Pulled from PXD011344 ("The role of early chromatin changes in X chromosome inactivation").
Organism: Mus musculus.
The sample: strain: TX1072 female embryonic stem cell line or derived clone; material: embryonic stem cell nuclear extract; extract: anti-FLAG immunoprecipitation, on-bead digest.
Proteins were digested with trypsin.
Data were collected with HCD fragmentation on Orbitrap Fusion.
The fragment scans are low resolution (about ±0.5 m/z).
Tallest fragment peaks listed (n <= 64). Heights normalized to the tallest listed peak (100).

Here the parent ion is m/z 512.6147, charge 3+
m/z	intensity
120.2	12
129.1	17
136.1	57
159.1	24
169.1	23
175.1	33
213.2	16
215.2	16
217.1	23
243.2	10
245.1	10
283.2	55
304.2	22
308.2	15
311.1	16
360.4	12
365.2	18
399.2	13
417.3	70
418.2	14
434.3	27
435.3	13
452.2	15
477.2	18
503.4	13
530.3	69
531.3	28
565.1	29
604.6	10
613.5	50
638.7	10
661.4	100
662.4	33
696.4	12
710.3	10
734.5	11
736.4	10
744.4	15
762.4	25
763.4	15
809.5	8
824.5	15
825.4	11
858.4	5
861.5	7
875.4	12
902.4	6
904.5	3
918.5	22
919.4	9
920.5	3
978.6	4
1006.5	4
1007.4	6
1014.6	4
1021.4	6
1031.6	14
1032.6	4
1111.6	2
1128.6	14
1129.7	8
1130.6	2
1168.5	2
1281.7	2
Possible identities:
#1 YFPPLGSIMILER, 99%
Mods: none
Chemical formula: C73H114N16O18S
Theoretical neutral mass: 1534.8218 Da
Error: +0.3 ppm
Protein's organism: Mus musculus
What each peak is:
ion	m/z
y1	175.1
y2	304.2
y3	417.3
y4	530.3
y5	661.4
y7	861.5
y8	918.5
y9	1031.6
y10	1128.6
y10^2	565.1
y11^2	613.5
b2	311.1
b7	762.4
b8	875.4
b9	1006.5
y3-18	399.2
y9-17	1014.6
y11-18^2	604.6
b7-18	744.4
a2	283.2
imm(F)	120.2
imm(Y)	136.1
y3 13C	418.2
y4 13C	531.3
y5 13C	662.4
b7 13C	763.4
y8 13C	919.4
y9 13C	1032.6
y10 13C	1129.7